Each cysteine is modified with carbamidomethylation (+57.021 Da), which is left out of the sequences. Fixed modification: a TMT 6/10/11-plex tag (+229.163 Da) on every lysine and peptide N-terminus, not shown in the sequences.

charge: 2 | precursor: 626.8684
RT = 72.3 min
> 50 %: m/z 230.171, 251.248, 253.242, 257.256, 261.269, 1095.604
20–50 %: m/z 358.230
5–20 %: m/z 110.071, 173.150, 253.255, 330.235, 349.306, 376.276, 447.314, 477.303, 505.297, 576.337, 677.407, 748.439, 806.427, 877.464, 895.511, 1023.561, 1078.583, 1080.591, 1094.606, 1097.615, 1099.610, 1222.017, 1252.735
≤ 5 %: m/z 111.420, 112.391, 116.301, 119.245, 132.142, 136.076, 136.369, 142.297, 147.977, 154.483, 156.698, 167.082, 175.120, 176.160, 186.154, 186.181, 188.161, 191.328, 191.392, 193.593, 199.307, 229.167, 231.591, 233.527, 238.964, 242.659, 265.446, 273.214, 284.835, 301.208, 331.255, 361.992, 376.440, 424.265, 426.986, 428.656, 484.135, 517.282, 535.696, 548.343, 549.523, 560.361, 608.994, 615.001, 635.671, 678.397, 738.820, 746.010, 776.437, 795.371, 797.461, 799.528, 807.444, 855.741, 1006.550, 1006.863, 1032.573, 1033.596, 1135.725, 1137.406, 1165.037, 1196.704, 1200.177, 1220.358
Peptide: QFATEAK [85%] or none of these [15%]
Formula: C51[13C]8H95N11[15N]2O16
Calculated monoisotopic mass: 1251.7229 Da
Share of listed intensity explained: 26%
Backbone bonds with an ion: 5 of 6
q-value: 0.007
Measured neutral mass: 1251.722 Da
Order not fixed by the main ion series: T4-E5
Ion assignments: 230.171 (whole tag), 358.230 (b1), 748.439 (y5), 447.314 (y2), 376.276 (y1), 895.511 (y6), 330.235 (a1), 677.407 (y4), 505.297 (b2), 806.427 (b5), 576.337 (b3), 877.464 (b6), 1252.735 (precursor), 477.303 (a2), 548.343 (a3)

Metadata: Biological source: Mytilus galloprovincialis. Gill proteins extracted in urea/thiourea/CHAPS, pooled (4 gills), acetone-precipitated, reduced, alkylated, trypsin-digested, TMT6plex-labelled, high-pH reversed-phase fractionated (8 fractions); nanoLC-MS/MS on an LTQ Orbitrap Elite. The protein sample was treated with trypsin for digestion. Instrument = LTQ Orbitrap Elite.